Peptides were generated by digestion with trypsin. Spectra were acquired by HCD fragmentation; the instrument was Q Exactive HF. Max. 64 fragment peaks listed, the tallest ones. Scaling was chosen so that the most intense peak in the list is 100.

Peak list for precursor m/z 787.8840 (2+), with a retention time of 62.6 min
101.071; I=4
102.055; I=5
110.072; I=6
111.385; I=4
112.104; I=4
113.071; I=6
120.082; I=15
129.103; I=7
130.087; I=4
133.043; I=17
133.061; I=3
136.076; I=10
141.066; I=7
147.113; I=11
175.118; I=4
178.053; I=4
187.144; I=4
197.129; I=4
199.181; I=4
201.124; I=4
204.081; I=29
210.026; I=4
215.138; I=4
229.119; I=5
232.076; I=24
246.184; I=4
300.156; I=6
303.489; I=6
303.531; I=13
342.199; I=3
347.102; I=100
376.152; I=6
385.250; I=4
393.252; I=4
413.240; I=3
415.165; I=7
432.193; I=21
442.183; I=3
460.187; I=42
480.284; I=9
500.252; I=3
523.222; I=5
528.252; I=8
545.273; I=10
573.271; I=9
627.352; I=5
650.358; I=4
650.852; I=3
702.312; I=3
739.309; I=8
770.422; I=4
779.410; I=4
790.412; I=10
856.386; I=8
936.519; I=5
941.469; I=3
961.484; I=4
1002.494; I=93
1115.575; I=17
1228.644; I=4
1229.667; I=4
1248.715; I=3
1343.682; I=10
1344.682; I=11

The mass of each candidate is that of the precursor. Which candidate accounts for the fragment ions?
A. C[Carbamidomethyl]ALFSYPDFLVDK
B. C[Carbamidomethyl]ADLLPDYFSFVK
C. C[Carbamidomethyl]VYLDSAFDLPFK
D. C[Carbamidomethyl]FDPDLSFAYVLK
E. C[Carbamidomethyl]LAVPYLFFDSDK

B

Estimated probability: 0.99
Peak identities: 120.082 = F immonium; 129.103 = y1-H2O; 130.087 = y1-NH3; 133.043 = a1; 136.076 = Y immonium; 147.113 = y1; 201.124 = int DL-CO; 204.081 = a2; 229.119 = int DL; 232.076 = b2; 246.184 = y2; 300.156 = int ADL; 347.102 = b3; 376.152 = int PDY; 393.252 = y3; 413.240 = int ADLL; 432.193 = a4; 442.183 = b4-H2O; 460.187 = b4; 480.284 = y4; 523.222 = int PDYF; 545.273 = a5; 573.271 = b5; 627.352 = y5; 790.412 = y6; 1002.494 = y8; 1115.575 = y9; 1228.644 = y10; 1343.682 = y11; 1344.682 = y11 isotope